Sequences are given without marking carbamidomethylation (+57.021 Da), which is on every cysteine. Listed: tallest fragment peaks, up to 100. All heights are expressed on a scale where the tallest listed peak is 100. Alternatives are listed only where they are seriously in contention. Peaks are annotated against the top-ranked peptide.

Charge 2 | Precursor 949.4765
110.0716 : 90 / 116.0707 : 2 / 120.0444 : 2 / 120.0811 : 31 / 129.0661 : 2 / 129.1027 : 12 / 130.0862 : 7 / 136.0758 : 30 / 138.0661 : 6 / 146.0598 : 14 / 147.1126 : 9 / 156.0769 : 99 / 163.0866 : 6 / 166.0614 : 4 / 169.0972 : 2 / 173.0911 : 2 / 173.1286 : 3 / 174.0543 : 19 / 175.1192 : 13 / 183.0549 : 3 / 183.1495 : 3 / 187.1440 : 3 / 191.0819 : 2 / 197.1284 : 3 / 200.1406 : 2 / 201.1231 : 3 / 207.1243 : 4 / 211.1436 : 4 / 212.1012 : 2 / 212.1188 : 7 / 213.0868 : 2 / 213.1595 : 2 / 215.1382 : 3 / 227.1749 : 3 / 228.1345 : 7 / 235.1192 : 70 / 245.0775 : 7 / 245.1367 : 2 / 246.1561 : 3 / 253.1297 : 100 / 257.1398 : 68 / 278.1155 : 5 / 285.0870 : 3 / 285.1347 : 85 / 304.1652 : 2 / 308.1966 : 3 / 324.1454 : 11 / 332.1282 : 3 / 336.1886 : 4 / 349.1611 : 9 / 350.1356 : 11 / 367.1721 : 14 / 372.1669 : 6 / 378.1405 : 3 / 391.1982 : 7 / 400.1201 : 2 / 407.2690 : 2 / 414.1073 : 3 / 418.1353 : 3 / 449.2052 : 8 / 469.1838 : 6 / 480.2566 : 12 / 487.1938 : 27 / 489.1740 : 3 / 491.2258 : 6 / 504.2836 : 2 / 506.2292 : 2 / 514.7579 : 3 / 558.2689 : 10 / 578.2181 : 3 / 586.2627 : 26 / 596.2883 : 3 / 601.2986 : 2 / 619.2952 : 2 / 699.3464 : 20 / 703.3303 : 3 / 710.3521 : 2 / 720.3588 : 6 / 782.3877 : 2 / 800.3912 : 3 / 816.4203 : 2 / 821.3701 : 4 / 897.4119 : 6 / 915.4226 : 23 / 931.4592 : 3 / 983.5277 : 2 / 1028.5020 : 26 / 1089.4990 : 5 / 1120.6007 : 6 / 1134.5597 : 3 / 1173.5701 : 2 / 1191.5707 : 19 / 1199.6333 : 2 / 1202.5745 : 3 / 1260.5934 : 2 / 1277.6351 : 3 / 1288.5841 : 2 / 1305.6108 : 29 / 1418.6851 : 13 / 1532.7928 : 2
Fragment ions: 253.1297 y2, 156.0769 y1, 110.0716 immonium H, 285.1347 b2, 235.1192 y2-H2O, 257.1398 a2, 120.0811 immonium F, 136.0758 immonium Y, 1305.6108 b11, 487.1938 b4, 586.2627 b5, 1028.5020 b9, 915.4226 b8, 699.3464 b6, 1191.5707 b10, 367.1721 y3, 1418.6851 b12, 480.2566 y4, 350.1356 internal FSD, 558.2689 a5, 349.1611 y3-H2O, 449.2052 b8-H2O++, 228.1345 internal NI, 391.1982 internal LYN, 372.1669 b3, 897.4119 b8-H2O, 138.0661 y1-H2O, 469.1838 b4-H2O, 278.1155 internal YN, 596.2883 b10++, 227.1749 internal II, 514.7579 b9++, 187.1440 internal IT-CO, 800.3912 b7, 215.1382 internal IT, 197.1284 internal IT-H2O, 200.1406 internal NI-CO, 212.1012 internal NP, 504.2836 internal LYNI, 1288.5841 b11-NH3, 213.1595 internal VI, 782.3877 b7-H2O, 983.5277 y8
Candidate sequences: {"HFSDVITDLYNIINPH": "confident"}
PTMs: none; Molecular formula: C87H128N22O26; Error: +0.8 ppm; Bonds covered: 14 of 15; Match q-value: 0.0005; Organism: Spodoptera frugiperda; Neutral mass: 1896.938 Da; Specificity: one end was not made by the enzyme; Residues the ladder does not order: H1-F2

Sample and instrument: Species in the dataset: Spodoptera frugiperda and Trichoplusia ni. Conditions of this sample: strain: Sf21; material: cells; extract: tryptic peptides, high pH reversed-phase prefractionated; method: MaxQuant Andromeda peak list, HCD FTMS. The proteins were cleaved with trypsin. Where isotope peaks gave a fragment's charge, it was converted to its singly charged m/z.